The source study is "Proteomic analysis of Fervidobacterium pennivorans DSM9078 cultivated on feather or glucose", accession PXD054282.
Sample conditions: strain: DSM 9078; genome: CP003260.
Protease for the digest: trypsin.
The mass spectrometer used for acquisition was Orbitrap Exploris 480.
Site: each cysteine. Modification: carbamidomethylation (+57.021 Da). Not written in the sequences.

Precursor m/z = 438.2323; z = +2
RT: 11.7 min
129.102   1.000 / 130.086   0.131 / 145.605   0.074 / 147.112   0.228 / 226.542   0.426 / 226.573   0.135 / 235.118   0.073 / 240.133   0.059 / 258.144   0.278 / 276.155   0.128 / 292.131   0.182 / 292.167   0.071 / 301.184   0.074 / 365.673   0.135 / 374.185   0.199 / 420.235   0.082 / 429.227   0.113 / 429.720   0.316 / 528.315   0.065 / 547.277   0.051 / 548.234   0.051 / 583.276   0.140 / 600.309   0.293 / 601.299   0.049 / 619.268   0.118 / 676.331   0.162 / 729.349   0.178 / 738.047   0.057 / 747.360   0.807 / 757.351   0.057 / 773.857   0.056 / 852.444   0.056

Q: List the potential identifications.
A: KAERDEK
ID confidence: confident

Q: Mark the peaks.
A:
y1-H2O 129.102
y6 747.360
precursor-NH3(2+) 429.720
b5 600.309
y2-H2O 258.144
y1 147.112
y6(2+) 374.185
b6 729.349
y5 676.331
b5-NH3 583.276
y6-NH3(2+) 365.673
y1-NH3 130.086
y2 276.155
precursor-H2O(2+) 429.227
a3 301.184
y4 547.277

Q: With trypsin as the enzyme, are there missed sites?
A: 2 found, after K1 and R4.

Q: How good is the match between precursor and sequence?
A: Taking 438.2327 as the calculated m/z, the error equals -0.9 ppm.

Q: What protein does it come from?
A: Molecular chaperone (Small heat shock protein) (Ferpe_0340, H9UAD8), residues 79 to 85.